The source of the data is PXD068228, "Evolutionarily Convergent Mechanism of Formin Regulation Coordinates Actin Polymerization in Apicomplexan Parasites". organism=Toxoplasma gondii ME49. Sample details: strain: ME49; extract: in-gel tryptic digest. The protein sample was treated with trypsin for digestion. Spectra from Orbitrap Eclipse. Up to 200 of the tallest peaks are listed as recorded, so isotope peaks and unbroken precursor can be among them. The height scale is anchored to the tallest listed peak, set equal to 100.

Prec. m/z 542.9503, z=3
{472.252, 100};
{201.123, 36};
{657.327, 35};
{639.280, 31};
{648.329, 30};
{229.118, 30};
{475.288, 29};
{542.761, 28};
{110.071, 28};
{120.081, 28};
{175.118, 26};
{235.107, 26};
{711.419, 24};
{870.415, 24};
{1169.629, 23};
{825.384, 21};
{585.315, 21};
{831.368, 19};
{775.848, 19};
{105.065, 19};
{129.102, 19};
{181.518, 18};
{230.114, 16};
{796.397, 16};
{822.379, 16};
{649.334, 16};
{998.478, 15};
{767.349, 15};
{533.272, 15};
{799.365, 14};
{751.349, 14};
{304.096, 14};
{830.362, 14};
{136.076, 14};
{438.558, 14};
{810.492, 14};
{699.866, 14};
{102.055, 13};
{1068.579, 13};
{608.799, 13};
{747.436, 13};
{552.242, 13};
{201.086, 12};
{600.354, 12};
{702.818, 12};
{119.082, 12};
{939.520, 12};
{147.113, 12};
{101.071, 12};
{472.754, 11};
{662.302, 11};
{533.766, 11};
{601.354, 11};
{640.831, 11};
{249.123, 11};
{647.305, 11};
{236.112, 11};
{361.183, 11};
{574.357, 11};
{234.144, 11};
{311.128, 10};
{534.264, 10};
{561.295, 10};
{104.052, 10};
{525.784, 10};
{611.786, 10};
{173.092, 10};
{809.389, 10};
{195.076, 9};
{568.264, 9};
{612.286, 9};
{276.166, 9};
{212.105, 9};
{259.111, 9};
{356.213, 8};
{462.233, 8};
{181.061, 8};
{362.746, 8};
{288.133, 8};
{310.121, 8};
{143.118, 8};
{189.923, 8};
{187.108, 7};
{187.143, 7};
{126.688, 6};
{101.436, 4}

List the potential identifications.
VETQTEEVHVLQSK
Match confidence: secure, 99%
Also possible: n/a

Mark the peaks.
immonium Q (101.071), immonium E (102.055), immonium H (110.071), y(1)-H2O (129.102), y(1) (147.113), y(3)-NH3 2+ (173.092), a(2) (201.123), b(2) (229.118), y(2) (234.144), y(6) 2+ (356.213), y(4) (475.288), y(9)-H2O 2+ (525.784), b(10)-NH3 2+ (568.264), y(5) (574.357), y(10) 2+ (585.315), y(11)-NH3 2+ (640.831), y(12) 2+ (699.866), y(6) (711.419), y(7) (810.492), y(8) (939.520), y(9) (1068.579), y(10) (1169.629)

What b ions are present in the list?
b2.